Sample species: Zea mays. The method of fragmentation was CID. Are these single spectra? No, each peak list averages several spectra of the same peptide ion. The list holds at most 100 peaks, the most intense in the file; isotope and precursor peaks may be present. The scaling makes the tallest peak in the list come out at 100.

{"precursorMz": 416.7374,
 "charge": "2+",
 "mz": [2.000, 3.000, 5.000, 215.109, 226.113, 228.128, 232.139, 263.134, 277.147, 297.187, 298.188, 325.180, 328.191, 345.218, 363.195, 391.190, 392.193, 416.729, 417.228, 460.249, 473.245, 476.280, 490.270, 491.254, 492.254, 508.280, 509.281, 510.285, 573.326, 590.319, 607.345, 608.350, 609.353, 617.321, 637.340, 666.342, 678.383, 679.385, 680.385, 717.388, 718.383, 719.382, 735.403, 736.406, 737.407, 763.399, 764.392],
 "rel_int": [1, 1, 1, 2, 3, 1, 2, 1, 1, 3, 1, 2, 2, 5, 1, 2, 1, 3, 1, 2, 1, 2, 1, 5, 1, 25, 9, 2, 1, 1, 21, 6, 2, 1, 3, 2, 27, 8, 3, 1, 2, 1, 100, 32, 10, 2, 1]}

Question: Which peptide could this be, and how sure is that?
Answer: PGAVYLGR
Confidence: high, 99%

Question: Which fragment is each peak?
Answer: [(232.139, "y2"), (345.218, "y3"), (508.280, "y4"), (607.345, "y5"), (678.383, "y6"), (735.403, "y7"), (226.113, "b3"), (325.180, "b4"), (215.109, "y2-NH3"), (328.191, "y3-NH3"), (490.270, "y4-H2O"), (491.254, "y4-NH3"), (590.319, "y5-NH3"), (718.383, "y7-NH3"), (297.187, "a4"), (416.729, "parent++"), (228.128, "int. GAV"), (263.134, "int. VY"), (277.147, "int. YL"), (391.190, "int. GAVY"), (298.188, "a4 13C"), (392.193, "int. GAVY 13C"), (417.228, "parent++ 13C"), (492.254, "y4-NH3 13C"), (509.281, "y4 13C"), (510.285, "y4 13C2"), (608.350, "y5 13C"), (609.353, "y5 13C2"), (679.385, "y6 13C"), (680.385, "y6 13C2"), (719.382, "y7-NH3 13C"), (736.406, "y7 13C"), (737.407, "y7 13C2")]